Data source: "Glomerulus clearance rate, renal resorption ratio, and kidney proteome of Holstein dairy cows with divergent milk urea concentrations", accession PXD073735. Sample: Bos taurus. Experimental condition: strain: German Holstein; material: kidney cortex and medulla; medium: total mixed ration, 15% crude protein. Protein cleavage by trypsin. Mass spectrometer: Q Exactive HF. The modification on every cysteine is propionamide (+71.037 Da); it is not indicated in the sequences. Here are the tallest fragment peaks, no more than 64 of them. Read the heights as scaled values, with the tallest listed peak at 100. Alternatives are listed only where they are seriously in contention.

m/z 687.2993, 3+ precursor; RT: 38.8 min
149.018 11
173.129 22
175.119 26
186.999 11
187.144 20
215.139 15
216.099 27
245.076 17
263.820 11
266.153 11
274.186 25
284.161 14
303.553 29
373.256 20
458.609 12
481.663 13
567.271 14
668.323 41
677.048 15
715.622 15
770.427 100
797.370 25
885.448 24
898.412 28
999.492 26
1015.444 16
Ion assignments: 567.271 -> y4, 668.323 -> y5 +T, 797.370 -> y6 +E, 898.412 -> y7 +T, 215.139 -> b2 +LT, 284.161 -> b3-H2O, 187.144 -> a2
Candidate sequences:
#1 LTSIGSDEDDETETYQEK (0.90)
PTMs: none
Source protein: Solute carrier family 12 member 6 (SLC12A6, F1N2X1)